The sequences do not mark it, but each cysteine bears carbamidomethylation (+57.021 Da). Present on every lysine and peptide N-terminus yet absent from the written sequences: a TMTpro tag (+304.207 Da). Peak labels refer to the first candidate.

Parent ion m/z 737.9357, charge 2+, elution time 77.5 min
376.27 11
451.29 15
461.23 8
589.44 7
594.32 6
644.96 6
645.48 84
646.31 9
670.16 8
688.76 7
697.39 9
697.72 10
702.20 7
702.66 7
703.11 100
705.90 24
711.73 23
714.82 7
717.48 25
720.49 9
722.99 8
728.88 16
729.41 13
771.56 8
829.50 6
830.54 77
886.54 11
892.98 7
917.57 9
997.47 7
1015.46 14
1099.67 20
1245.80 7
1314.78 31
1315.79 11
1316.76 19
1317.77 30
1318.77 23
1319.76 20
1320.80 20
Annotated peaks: b1 at 376.27, b4 at 589.44, precursor-H2O²⁺ at 728.88, y8 at 829.50, y9 at 886.54, b8 at 917.57, y12 at 1099.67
Top hit: AGGVGSAIAQALR - 0.90
Modified residues: only the fixed ones; Theoretical neutral mass: 1473.8588 Da; Mass error: -1.3 ppm; Matched intensity: 11%; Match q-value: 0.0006; Precursor neutral mass: 1473.857 Da

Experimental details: Biological source: Streptomyces formicae. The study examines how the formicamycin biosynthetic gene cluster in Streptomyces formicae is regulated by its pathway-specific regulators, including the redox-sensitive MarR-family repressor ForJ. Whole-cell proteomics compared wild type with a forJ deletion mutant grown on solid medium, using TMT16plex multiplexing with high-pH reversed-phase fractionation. Experimental condition: material: whole-cell biomass; medium: SFM agar; time: 5 days growth. The protease used was trypsin. Acquired on Orbitrap Eclipse with CID. Expect fragment mass errors of up to 0.5 m/z.